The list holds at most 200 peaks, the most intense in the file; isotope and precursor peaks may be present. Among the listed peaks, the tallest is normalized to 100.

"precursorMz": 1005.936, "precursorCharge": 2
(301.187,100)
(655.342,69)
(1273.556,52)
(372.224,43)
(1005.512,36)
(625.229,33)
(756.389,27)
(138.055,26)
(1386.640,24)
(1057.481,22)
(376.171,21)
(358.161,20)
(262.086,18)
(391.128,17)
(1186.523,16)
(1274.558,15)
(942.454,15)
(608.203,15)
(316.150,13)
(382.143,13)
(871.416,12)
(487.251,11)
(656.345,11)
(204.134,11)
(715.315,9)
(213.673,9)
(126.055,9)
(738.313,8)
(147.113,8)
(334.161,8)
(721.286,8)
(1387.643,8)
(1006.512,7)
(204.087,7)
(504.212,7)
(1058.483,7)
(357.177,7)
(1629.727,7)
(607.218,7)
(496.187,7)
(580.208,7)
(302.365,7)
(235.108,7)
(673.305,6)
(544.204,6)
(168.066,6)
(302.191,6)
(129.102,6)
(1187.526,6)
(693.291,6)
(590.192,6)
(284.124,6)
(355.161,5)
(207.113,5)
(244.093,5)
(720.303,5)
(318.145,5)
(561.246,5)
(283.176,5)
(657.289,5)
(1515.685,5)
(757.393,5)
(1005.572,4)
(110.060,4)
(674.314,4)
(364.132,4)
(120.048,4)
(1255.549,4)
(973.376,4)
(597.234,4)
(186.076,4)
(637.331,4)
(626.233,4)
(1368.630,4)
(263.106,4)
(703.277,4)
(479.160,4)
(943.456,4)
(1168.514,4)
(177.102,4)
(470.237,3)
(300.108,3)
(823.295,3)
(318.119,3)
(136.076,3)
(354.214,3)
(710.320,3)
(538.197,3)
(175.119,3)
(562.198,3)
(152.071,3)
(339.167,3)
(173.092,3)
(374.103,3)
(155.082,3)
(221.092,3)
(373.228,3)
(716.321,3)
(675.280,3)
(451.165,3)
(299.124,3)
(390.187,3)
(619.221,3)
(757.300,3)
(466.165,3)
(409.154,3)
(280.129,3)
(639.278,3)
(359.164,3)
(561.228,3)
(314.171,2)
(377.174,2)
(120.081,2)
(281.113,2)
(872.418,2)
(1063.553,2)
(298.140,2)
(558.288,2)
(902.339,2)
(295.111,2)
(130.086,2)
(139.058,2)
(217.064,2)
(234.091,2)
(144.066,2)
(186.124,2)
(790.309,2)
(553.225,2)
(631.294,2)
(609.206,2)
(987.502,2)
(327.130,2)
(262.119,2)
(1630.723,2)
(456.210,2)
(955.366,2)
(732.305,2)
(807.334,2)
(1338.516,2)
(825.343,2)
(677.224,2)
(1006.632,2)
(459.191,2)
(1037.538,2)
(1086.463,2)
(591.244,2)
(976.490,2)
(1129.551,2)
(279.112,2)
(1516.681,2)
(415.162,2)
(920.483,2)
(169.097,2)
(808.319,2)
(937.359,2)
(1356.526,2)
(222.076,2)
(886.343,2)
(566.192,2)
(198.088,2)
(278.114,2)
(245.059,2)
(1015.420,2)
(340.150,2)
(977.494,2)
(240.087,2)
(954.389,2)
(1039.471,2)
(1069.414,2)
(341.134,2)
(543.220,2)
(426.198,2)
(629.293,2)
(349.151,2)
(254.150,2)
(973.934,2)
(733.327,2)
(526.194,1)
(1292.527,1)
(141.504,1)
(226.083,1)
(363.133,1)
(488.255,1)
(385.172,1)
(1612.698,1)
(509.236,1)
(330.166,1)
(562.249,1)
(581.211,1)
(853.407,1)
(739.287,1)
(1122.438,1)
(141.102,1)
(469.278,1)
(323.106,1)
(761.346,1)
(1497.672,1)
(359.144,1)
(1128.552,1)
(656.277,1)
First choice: SFM(ox)NELSEDADTPADAPGK
Certainty: 99%
Also possible: none in contention
Mods: oxidation on M3; Calculated monoisotopic mass: 2009.8524 Da; Matched intensity: 65%; Neutral mass: 2009.857 Da
Ion assignments:
120.081: imm F
129.102: y1-H2O
130.086: y1-NH3
141.102: PA-CO internal
147.113: y1
155.082: PG internal
169.097: PA internal
186.124: y2-H2O
204.134: y2
207.113: a2
226.083: NE-H2O internal
234.091: M(ox)N-CO internal
235.108: b2
244.093: NE internal
262.086: M(ox)N internal
283.176: y3-H2O
284.124: PAD internal
295.111: FM(ox) internal
301.187: y3
302.191: y3+i
318.145: b3-CH4SO
330.166: ELS internal
339.167: NEL-H2O internal
354.214: y4-H2O
355.161: PADA internal
357.177: NEL internal
364.132: b3-H2O
372.224: y4
373.228: y4+i
382.143: b3
385.172: ADTP internal
391.128: M(ox)NE internal
409.154: FM(ox)N internal
479.160: b4-NH3
487.251: y5
488.255: y5+i
496.187: b4
504.212: M(ox)NEL internal
509.236: PADAPG internal
538.197: FM(ox)NE internal
558.288: y6
561.228: b5-CH4SO
597.234: a5
607.218: b5-H2O
608.203: b5-NH3
609.206: b5-NH3+i
625.229: b5
626.233: b5+i
637.331: y7-H2O
655.342: y7
656.345: y7+i
674.314: b6-CH4SO
710.320: a6
720.303: b6-H2O
721.286: b6-NH3
738.313: b6
756.389: y8
757.393: y8+i
761.346: b7-CH4SO
807.334: b7-H2O
808.319: b7-NH3
825.343: b7
853.407: y9-H2O
871.416: y9
872.418: y9+i
937.359: b8-NH3
942.454: y10
943.456: y10+i
954.389: b8
973.934: parent-CH4SO(2+)
1039.471: y11-H2O
1057.481: y11
1058.483: y11+i
1069.414: b9
1122.438: b10-H2O
1168.514: y12-H2O
1186.523: y12
1187.526: y12+i
1255.549: y13-H2O
1273.556: y13
1274.558: y13+i
1292.527: b12-CH4SO
1338.516: b12-H2O
1356.526: b12
1368.630: y14-H2O
1386.640: y14
1387.643: y14+i
1497.672: y15-H2O
1515.685: y15
1516.681: y15+i
1612.698: y16-NH3
1629.727: y16
1630.723: y16+i

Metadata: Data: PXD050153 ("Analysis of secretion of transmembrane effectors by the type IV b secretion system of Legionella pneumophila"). The sample was sourced from Legionella pneumophila. Enzyme: trypsin. Measured on Q Exactive (HCD).